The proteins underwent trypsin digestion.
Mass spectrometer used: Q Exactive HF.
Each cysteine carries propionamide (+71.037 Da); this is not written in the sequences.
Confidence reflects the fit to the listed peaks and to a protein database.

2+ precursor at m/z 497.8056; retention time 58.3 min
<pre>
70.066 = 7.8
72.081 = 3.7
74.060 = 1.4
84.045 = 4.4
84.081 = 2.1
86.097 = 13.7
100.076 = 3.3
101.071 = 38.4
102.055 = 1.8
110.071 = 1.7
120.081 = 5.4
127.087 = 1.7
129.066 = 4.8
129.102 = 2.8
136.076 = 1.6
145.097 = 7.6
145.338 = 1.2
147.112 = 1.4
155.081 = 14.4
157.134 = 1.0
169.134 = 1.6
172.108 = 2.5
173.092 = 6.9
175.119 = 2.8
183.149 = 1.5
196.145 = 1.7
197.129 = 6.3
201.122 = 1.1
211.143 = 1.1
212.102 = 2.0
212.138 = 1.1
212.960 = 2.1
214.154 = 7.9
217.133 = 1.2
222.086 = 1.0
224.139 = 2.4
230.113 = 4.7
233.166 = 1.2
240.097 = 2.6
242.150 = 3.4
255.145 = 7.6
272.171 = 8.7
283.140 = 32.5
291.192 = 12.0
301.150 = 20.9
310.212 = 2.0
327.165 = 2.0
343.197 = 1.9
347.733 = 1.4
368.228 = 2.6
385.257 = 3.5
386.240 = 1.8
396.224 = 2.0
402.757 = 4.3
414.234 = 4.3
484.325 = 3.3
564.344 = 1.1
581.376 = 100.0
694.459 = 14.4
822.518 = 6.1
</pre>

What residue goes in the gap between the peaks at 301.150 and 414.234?
The match is leucine or isoleucine (L/I): gap 113.084, residue mass 113.084.

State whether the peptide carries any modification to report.
No.

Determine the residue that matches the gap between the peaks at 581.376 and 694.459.
A gap of 113.083 fits leucine or isoleucine (L/I), residue mass 113.084.

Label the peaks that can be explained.
70.066 Imm-P, 72.081 Imm-V, 74.060 Imm-T, 84.045 Imm-Q-NH3, 86.097 Imm-L/I, 101.071 Imm-Q, 145.097 a2+, 155.081 b2-H2O+, 169.134 internal-PV-CO, 173.092 b2+, 175.119 y1+, 183.149 internal-LP-CO, 197.129 internal-PV, 211.143 internal-LP, 212.102 internal-TQ-H2O, 214.154 internal-QL-CO, 230.113 internal-TQ, 242.150 internal-QL, 255.145 y2-NH3+, 272.171 y2+, 283.140 b3-H2O+, 291.192 y5++, 301.150 b3+, 310.212 internal-LPV, 343.197 internal-TQL, 347.733 y6++, 368.228 y3-NH3+, 385.257 y3+, 386.240 a4+, 396.224 b4-H2O+, 414.234 b4+, 484.325 y4+, 564.344 y5-NH3+, 581.376 y5+, 694.459 y6+, 822.518 y7+

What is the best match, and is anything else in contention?
ATQLPVLPR (confidence 0.99)